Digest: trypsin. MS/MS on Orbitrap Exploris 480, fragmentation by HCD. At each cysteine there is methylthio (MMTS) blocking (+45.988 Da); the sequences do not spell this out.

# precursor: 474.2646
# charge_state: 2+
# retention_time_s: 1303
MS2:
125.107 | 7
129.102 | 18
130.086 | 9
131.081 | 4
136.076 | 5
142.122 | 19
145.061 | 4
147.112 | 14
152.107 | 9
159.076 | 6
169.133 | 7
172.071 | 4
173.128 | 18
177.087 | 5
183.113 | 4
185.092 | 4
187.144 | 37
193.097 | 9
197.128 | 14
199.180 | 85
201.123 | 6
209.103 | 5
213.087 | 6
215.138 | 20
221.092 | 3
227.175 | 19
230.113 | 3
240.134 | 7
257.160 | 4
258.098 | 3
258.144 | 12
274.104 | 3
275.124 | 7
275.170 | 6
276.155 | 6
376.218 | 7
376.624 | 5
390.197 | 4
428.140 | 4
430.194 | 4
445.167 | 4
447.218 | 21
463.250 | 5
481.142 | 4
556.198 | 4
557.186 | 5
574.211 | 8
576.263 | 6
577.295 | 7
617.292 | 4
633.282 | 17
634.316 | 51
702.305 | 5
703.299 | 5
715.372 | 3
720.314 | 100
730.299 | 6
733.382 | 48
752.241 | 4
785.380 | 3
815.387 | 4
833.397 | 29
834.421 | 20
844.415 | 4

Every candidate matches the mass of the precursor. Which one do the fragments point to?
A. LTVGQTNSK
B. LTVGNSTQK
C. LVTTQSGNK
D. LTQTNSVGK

Option: B; peptide: LTVGNSTQK. The counts of b and y ions that match are 6 for A, 9 for B, 3 for C and 4 for D.

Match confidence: very likely, 90%
Fragment annotation: 147.112 y1; 275.170 y2; 376.218 y3; 463.250 y4; 577.295 y5; 634.316 y6; 733.382 y7; 834.421 y8; 215.138 b2; 129.102 y1-H2O; 130.086 y1-NH3; 257.160 y2-H2O; 258.144 y2-NH3; 617.292 y6-NH3; 715.372 y7-H2O; 197.128 b2-H2O; 187.144 a2